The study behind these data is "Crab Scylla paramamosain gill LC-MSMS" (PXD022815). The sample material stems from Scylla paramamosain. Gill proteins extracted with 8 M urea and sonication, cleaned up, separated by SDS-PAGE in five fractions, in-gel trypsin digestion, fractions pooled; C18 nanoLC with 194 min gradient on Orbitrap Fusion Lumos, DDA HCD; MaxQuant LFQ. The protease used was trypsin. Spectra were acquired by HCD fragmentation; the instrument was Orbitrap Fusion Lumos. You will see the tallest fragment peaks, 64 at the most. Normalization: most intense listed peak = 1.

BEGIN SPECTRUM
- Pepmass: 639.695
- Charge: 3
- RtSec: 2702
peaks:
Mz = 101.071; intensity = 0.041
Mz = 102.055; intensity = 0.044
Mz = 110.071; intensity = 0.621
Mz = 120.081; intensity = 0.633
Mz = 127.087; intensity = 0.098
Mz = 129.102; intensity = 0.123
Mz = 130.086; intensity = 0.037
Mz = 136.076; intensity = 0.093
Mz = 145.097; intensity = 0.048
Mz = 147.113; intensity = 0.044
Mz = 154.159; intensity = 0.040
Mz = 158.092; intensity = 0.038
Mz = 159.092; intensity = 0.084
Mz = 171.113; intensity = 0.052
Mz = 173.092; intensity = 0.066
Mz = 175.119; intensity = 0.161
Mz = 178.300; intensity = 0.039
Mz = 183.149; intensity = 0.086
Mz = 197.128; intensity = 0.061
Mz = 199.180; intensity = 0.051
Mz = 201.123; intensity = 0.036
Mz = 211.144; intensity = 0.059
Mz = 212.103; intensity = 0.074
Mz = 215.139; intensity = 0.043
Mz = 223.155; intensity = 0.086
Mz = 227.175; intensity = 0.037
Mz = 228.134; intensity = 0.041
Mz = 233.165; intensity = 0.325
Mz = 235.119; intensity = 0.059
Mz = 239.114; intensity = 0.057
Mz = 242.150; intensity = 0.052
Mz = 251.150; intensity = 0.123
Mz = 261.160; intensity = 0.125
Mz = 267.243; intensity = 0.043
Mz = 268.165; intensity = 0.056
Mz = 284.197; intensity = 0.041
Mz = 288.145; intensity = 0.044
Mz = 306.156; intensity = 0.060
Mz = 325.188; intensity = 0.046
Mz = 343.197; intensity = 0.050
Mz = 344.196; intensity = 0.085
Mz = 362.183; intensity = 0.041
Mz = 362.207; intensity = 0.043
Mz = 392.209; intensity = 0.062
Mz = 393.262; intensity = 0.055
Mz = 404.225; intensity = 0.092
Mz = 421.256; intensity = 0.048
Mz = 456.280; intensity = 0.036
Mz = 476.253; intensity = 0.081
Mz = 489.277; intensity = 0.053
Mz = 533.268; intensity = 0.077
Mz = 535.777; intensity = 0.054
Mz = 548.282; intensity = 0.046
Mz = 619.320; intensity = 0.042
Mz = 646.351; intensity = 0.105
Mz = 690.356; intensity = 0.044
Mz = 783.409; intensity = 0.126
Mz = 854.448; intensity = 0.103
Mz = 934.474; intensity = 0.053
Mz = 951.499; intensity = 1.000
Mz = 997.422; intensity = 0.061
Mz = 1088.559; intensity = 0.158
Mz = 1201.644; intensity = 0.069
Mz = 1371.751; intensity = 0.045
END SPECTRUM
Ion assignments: 175.119 (y1), 404.225 (y4), 533.268 (y5), 646.351 (y6), 783.409 (y7), 392.209 (y7++), 854.448 (y8), 951.499 (y9), 476.253 (y9++), 1088.559 (y10), 1201.644 (y11), 1371.751 (y13), 261.160 (b2), 362.207 (b3), 158.092 (y1-NH3), 934.474 (y9-NH3), 535.777 (y10-H2O++), 344.196 (b3-H2O), 233.165 (a2), 145.097 (internal-TA-CO), 171.113 (internal-IG), 173.092 (internal-TA), 197.128 (internal-LT-H2O), 199.180 (internal-LL-CO), 215.139 (internal-LT), 223.155 (internal-LH-CO), 227.175 (internal-LL), 235.119 (internal-HP), 242.150 (internal-AIG), 251.150 (internal-LH), 284.197 (internal-IGL), 306.156 (internal-HPA), 343.197 (internal-TAIG), 421.256 (internal-GLLH), 548.282 (internal-PAHLE), 619.320 (internal-PAHLEA), 102.055 (imm E), 110.071 (imm H), 120.081 (imm F)
First choice: FLTAIGLLHPAHLEAASR
Estimated probability: 0.99
Other possibilities: n/a
Formula: C88H141N25O23 | Explained intensity: 78% | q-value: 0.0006 | Protein: Glutathione S-transferase kappa (O3P69_016784, A0AAW0SYB1) | Measured neutral mass: 1916.063 Da | Residues whose order the peaks leave open: F1-L2, A4-I5, G6-L7, A15-S17